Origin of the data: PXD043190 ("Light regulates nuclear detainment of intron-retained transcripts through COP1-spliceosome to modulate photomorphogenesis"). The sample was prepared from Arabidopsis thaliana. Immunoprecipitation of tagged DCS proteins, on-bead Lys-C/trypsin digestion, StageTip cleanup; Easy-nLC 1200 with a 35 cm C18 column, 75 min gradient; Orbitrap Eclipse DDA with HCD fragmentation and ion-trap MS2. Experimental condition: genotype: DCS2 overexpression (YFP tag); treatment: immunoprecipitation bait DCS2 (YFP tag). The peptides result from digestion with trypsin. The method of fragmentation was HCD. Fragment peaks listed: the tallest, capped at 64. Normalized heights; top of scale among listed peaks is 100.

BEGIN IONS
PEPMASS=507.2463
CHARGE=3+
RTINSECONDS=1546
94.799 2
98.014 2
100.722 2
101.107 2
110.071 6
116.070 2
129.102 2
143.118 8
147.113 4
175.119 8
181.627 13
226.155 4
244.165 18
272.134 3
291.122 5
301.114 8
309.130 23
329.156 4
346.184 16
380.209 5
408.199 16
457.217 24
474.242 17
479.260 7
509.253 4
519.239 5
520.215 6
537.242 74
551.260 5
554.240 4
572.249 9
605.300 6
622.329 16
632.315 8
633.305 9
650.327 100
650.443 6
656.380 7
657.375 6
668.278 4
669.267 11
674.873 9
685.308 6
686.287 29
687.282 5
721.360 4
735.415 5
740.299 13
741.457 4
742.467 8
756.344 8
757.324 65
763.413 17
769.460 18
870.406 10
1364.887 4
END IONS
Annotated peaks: none made
Proposed peptide: no reliable match